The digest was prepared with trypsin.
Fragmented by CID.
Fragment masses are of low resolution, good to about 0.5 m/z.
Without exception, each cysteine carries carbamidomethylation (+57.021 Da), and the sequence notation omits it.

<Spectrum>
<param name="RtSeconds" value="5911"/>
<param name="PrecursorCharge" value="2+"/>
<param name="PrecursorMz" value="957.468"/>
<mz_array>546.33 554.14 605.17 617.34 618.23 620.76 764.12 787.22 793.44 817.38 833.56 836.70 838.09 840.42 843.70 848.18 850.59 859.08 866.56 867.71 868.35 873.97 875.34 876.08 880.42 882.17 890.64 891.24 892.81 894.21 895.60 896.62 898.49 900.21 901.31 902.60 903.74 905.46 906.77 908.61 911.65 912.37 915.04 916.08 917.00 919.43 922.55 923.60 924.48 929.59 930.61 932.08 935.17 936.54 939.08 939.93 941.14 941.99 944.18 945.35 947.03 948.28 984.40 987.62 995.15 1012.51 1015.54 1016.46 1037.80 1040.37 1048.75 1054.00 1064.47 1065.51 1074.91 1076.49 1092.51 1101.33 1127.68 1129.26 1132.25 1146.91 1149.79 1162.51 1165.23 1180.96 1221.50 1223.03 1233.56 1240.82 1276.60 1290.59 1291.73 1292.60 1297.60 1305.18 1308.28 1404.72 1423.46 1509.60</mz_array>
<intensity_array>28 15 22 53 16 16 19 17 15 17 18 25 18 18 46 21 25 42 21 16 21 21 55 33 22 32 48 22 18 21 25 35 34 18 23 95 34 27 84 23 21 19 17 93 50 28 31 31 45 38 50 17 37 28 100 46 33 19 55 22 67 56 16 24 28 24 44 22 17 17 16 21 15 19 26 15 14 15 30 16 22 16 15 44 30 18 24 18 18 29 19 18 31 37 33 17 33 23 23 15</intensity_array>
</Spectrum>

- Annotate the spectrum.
  546.33 y4 | 617.34 y5 | 902.60 y8 | 1015.54 y9 | 1162.51 y10 | 1291.73 y11 | 876.08 y15^2 | 1012.51 b8 | 1127.68 b9 | 1297.60 b11 | 1404.72 y12-18 | 605.17 b5-18 | 618.23 y5 isotope | 903.74 y8 isotope | 1016.46 y9 isotope

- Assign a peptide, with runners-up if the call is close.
  YLNTMEFIDAVAEELR (prob. 99%)